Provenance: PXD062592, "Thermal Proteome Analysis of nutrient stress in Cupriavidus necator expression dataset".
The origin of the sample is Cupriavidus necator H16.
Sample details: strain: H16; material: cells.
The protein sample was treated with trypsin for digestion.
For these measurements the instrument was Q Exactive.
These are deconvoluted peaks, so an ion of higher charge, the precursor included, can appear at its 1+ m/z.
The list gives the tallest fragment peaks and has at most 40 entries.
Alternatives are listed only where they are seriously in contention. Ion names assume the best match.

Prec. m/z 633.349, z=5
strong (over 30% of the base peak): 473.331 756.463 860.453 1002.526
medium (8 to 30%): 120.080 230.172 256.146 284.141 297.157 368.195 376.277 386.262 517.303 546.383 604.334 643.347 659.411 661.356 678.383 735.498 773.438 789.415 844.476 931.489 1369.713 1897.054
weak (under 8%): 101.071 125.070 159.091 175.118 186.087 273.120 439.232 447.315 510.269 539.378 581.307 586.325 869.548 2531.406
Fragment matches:
y1 376.28
y2 473.33
y3 659.41
y4 756.46
y5 869.55
b2 386.26
b3 517.30
b4 604.33
b5 661.36
b6 789.42
b7 860.45
b8 931.49
b9 1002.53
b13 1369.71
b4-H2O 586.33
b5-H2O 643.35
int GQ 186.09
int PW-CO 256.15
int SGQ 273.12
int PW 284.14
int PAQ 297.16
int APAQ 368.20
int PAQAA 439.23
int PAQAAA 510.27
Imm-Q 101.07
Imm-W 159.09
tag ion 230.17
Rank 1: (tmt)-GVMSGQAAAPAQAAAAGAGGGELGLLPWPK(tmt)
Conf.: 90%
Close rivals: nothing close
Chemical formula: C135[13C]8H230N36[15N]2O40S; Calculated monoisotopic mass: 3161.7061 Da; Intensity explained: 81%; Cleavages seen: 14 of 29; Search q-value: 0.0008; Observed mass: 3161.709 Da; Order not shown by the fragments: G1-V2, P10-A13, A14-L25